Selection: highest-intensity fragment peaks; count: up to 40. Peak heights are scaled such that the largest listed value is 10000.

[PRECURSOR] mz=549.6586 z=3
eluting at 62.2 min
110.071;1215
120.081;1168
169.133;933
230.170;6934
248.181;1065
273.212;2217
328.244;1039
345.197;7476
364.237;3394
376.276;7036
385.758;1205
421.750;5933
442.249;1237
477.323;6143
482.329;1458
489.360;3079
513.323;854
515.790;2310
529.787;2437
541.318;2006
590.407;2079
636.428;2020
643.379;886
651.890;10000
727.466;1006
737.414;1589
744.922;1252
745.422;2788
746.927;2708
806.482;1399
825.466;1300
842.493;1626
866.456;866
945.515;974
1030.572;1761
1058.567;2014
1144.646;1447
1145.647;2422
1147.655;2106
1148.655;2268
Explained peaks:
- y1, 376.276
- y2, 489.360
- y3, 636.428
- y9++, 651.890
- b1, 345.197
- b2, 442.249
- b3, 541.318
- y9-NH3++, 643.379
- b5-NH3, 737.414
- b6-NH3, 866.456
- a3, 513.323
- imm(F), 120.081
- whole tag, 230.170
Peptide: [+229.1629]-DPVGREQFLK[+229.1629]
Chance of being right: 0.99
Modified residues: a TMT 6/10/11-plex tag on the N-terminus and a TMT 6/10/11-plex tag on K10
Chemical formula: C69[13C]8H125N17[15N]2O20
Calculated monoisotopic mass: 1645.9557 Da
Matched intensity: 44%
Cleavages seen: 6 of 9
Residues the ladder does not order: G4-Q7

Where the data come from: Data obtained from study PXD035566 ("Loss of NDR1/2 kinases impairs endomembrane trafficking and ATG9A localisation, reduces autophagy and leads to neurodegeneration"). The sample material stems from Mus musculus. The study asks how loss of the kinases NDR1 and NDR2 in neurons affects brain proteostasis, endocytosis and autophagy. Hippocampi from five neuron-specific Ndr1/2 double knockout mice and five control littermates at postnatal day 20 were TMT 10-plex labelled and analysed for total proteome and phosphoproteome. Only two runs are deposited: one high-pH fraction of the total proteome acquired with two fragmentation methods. Proteins were cut into peptides with trypsin. Run on Orbitrap Eclipse, fragmented with HCD.